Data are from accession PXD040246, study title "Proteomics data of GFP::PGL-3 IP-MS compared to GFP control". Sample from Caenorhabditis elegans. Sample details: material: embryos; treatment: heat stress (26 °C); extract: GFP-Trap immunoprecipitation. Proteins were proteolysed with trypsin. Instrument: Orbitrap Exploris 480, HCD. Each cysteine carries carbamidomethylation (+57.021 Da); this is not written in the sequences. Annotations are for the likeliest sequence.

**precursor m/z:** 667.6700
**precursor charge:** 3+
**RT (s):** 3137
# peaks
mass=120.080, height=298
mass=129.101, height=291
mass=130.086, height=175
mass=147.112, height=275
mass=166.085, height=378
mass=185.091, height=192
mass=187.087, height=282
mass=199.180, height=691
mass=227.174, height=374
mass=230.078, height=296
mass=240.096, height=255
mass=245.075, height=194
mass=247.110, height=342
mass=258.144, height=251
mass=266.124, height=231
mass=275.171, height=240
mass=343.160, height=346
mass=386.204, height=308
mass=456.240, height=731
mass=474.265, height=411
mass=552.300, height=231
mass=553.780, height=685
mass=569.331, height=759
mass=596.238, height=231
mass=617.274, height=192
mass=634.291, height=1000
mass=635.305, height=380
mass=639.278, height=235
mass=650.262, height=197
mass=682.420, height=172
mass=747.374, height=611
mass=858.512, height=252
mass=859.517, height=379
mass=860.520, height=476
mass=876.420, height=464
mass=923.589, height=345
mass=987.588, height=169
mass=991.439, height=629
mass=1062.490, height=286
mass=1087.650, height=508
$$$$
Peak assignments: 147.11 y_1; 275.17 y_2; 474.27 y_4; 634.29 y_5; 747.37 y_6; 876.42 y_7; 991.44 y_8; 1062.49 y_9; 227.17 b_2; 456.24 b_4; 569.33 b_5; 682.42 b_6; 129.10 y_1-H2O; 130.09 y_1-NH3; 258.14 y_2-NH3; 386.20 y_3-NH3; 617.27 y_5-NH3; 552.30 b_5-NH3; 199.18 a_2; 230.08 internal DN; 245.08 internal DE; 343.16 internal IDN
Matches:
#1 LIDNILEQADELCAQQK - 99%
Mods: only the fixed ones
Precursor error: -0.1 ppm
Intensity explained: 60%
Bonds covered: 12 of 16
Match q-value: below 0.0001
Residues the ladder does not order: D3-N4, E7-Q8, A14-Q15